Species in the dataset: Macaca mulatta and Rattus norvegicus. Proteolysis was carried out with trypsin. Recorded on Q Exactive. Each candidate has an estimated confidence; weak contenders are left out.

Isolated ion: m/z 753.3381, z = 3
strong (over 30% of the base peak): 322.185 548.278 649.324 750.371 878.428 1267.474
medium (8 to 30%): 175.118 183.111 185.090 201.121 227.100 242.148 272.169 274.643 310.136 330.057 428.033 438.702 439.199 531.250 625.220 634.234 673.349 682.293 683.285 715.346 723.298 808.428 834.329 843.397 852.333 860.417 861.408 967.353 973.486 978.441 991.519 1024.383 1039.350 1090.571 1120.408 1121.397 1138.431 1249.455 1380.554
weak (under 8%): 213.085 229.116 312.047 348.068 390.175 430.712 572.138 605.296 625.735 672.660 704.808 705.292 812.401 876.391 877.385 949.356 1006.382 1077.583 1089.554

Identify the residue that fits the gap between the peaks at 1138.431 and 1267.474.
The gap amounts to 129.043; the matching residue is glutamate (E) at residue mass 129.043.

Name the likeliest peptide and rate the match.
  EVNQHDEDGNELQTTPEFR [99%]

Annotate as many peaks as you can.
175.118 → y1
322.185 → y2
548.278 → y4
274.643 → y4^2
649.324 → y5
750.371 → y6
878.428 → y7
991.519 → y8
229.116 → b2
723.298 → b6
852.333 → b7
1024.383 → b9
1138.431 → b10
1267.474 → b11
634.234 → b11^2
1380.554 → b12
531.250 → y4-17
860.417 → y7-18
861.408 → y7-17
430.712 → y7-18^2
705.292 → b6-18
834.329 → b7-18
949.356 → b8-18
1006.382 → b9-18
1120.408 → b10-18
1121.397 → b10-17
1249.455 → b11-18
201.121 → a2
227.100 → internal-PE
242.148 → internal-LQ

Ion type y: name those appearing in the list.
y1, y2, y4, y5, y6, y7 and y8.

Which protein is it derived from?
Protein CUSTOS (Custos, Q5I034, Rattus norvegicus), residues 66 to 84 (not unique: other genes encoding it, 2).

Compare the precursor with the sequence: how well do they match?
The m/z should be 753.3367 in theory, so the error is +1.8 ppm.

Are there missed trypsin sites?
None present.